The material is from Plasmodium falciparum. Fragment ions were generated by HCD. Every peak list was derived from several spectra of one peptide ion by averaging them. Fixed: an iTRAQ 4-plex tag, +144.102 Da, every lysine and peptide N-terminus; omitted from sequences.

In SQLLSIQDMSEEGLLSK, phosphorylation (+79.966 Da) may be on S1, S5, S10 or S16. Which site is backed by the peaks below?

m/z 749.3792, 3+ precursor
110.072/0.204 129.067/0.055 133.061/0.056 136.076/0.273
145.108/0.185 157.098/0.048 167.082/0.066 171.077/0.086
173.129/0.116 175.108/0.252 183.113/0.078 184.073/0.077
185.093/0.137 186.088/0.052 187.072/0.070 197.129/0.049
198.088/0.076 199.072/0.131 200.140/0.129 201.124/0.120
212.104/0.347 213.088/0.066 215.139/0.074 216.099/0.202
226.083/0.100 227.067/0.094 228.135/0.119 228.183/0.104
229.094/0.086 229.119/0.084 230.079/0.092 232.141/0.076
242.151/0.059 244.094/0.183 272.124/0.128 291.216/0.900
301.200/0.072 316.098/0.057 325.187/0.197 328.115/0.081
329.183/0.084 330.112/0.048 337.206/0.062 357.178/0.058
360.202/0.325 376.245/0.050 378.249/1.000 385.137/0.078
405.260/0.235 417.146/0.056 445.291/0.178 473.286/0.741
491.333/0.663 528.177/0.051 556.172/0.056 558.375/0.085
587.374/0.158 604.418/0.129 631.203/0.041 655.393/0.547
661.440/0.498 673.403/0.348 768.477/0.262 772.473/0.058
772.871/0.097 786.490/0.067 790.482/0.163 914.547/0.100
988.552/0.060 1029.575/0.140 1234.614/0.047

The residue carrying it is S10: SQLLSIQDMS[Phospho]EEGLLSK. With the modification on S10 there is a fit to b5 at 673.403, b7 at 914.547 and b8 at 1029.575; with it on S5 there is not. What is seen for y2 at 378.249, y3 at 491.333 and y5 at 661.440 fits S10 and does not fit S16. Checked against b2 at 360.202, b3 at 473.286 and b5 at 673.403: S10 fits, no fit for S1.

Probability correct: 99%
Peak assignments:
291.216: y1 +K
378.249: y2 +S
491.333: y3 +L
604.418: y4 +L
661.440: y5 +G
790.482: y6 +E
232.141: b1 +S
360.202: b2 +Q
473.286: b3 +L
673.403: b5 +LS
786.490: b6 +I
914.547: b7 +Q
1029.575: b8 +D
772.473: y6-H2O
988.552: y8-H3PO4
1234.614: y10-H3PO4
655.393: b5-H2O
768.477: b6-H2O
445.291: a3
173.129: int LS-CO
183.113: int LS-H2O
187.072: int EG
201.124: int LS
216.099: int QD-CO
242.151: int QL
244.094: int QD
329.183: int SIQ
357.178: int IQD
145.108: whole tag